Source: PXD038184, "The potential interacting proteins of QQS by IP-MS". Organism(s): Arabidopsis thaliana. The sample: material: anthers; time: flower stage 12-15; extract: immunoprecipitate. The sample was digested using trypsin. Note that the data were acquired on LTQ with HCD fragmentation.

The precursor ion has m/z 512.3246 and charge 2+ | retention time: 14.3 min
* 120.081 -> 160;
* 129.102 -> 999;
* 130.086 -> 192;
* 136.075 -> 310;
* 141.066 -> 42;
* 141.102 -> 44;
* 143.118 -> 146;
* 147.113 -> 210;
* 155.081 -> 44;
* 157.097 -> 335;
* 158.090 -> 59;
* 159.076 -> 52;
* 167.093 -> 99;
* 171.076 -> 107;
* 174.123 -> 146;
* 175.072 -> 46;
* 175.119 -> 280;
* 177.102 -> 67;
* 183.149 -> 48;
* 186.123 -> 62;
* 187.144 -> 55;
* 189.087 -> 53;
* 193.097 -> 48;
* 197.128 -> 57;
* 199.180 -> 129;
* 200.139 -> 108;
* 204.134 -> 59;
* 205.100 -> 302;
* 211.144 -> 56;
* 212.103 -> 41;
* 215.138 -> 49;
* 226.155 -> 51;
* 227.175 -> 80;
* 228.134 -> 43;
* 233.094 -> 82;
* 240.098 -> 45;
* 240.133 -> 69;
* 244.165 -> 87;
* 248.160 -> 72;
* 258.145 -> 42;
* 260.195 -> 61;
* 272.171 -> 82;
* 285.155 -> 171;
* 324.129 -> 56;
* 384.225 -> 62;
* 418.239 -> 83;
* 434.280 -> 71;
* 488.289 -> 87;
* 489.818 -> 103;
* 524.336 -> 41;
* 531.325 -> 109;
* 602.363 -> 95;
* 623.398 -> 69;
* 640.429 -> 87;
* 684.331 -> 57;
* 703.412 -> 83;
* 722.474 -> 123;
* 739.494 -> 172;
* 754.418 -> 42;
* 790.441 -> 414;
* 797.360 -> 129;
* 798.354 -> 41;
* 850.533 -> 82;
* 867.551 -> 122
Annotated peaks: y1 (175.119), y2 (272.171), y5 (640.429), y6 (739.494), y7 (867.551), y7++ (434.280), b1 (157.097), b2 (285.155), b3 (384.225), y1-NH3 (158.090), y4-NH3 (524.336), y5-NH3 (623.398), y6-NH3 (722.474), a1 (129.102)
Peptide: [Carbamidomethyl]-VQVVLRPR (fairly high)
Bond coverage: 5 of 7
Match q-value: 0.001
Neutral mass: 1022.635 Da
Order taken from the database: V4-R6